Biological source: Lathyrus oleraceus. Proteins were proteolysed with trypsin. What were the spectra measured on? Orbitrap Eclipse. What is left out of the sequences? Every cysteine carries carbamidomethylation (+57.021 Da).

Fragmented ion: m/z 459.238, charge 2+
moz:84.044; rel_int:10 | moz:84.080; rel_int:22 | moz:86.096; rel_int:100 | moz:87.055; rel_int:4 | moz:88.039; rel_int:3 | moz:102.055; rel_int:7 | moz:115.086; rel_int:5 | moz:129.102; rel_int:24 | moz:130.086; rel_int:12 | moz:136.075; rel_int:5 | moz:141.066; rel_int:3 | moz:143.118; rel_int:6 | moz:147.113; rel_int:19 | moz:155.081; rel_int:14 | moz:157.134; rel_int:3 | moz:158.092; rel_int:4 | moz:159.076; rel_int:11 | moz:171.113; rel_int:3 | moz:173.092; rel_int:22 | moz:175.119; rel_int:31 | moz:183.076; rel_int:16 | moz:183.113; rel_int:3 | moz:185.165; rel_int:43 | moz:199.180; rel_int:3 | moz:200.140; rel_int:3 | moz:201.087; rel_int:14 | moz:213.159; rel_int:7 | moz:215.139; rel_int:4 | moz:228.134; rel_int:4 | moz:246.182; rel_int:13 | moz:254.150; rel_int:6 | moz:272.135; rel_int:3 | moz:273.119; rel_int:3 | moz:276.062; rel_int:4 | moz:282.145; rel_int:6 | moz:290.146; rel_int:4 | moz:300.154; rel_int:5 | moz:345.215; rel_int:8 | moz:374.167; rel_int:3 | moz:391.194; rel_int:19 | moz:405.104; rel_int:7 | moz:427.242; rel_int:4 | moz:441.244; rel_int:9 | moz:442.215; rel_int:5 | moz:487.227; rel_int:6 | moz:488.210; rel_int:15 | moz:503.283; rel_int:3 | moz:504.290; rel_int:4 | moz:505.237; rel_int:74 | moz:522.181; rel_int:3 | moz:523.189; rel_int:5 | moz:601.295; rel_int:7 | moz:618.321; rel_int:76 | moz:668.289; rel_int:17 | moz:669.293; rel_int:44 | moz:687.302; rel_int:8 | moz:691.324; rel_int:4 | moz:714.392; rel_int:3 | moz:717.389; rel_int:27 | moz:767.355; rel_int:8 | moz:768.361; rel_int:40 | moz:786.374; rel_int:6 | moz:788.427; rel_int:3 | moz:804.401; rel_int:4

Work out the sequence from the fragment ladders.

Precursor m/z 459.238 at 2+ works out to 916.461 Da neutral mass.

y ladder from the C-terminus, baseline water + proton = 19.018:
y1 175.119: +156.101 = R
y2 290.146: +115.027 = D
y3 391.194: +101.048 = T
y4 505.237: +114.043 = N
y5 618.321: +113.084 = L/I
y6 717.389: +99.068 = V
y7 788.427: +71.038 = A
Last y ion to whole peptide (MH+): 129.04 = E

b series | from N-terminus | start H+ (1.007):
b2 201.087: +200.080 = a gap that could be A + E
b3 300.154: +99.067 = V

The peptide assignment is EAVLNTDR, for which the calculated mass is 916.461 Da. Caveat: nothing in these steps tells L from I.

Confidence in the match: 99%
Annotation:
ion	m/z
imm. E-H2O	84.044
imm. L/I	86.096
imm. N	87.055
imm. D	88.039
a1	102.055
int AV-CO	143.118
y1-NH3	158.092
int AV	171.113
a2	173.092
y1	175.119
b2-H2O	183.076
int VL-CO	185.165
int LN-CO	200.140
b2	201.087
int VL	213.159
int LN	228.134
y2-H2O	272.135
y2-NH3	273.119
b3-H2O	282.145
y2	290.146
b3	300.154
y3-NH3	374.167
y3	391.194
y4-H2O	487.227
y4-NH3	488.210
y4	505.237
y5-NH3	601.295
y5	618.321
y6	717.389
y7	788.427